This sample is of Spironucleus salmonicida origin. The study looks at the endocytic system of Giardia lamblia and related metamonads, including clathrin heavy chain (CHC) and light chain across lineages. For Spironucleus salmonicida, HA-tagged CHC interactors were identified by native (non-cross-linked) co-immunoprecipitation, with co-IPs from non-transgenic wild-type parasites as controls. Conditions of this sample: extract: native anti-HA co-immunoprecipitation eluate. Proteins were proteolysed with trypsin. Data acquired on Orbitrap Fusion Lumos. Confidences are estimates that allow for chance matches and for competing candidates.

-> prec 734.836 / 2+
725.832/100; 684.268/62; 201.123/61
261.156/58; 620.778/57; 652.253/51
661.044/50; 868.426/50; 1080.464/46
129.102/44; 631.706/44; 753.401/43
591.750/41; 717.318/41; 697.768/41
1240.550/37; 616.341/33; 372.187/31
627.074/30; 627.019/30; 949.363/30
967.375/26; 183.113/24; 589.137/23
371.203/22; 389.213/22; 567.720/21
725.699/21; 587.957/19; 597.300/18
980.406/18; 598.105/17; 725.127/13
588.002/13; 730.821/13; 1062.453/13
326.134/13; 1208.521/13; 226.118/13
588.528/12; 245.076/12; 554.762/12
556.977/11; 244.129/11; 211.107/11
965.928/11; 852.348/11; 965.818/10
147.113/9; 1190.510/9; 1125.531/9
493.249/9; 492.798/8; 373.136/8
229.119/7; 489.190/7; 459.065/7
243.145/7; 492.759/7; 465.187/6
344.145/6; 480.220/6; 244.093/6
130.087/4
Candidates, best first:
#1 EVDEQDHNIQNK	firm
Modified residues: none; Elemental formula: C59H93N19O25; Monoisotopic mass: 1467.6590 Da; Matched intensity: 54%; Backbone bonds with an ion: 9 of 11; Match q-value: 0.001; Stretches of unproven order: E1-V2, E4-Q5
Identified fragments: 129.102 y1-H2O | 130.087 y1-NH3 | 147.113 y1 | 201.123 a2 | 211.107 b2-H2O | 229.119 b2 | 243.145 y2-H2O | 244.093 int. QD | 244.129 y2-NH3 | 245.076 int. DE | 261.156 y2 | 326.134 b3-H2O | 344.145 b3 | 371.203 y3-H2O | 372.187 y3-NH3 | 373.136 int. DEQ | 389.213 y3 | 480.220 int. DHNI | 493.249 int. HNIQ | 616.341 y5 | 620.778 y10 2+ | 725.832 p-H2O 2+ | 753.401 y6 | 868.426 y7 | 949.363 b8-H2O | 967.375 b8 | 1062.453 b9-H2O | 1080.464 b9 | 1125.531 y9 | 1190.510 b10-H2O | 1208.521 b10 | 1240.550 y10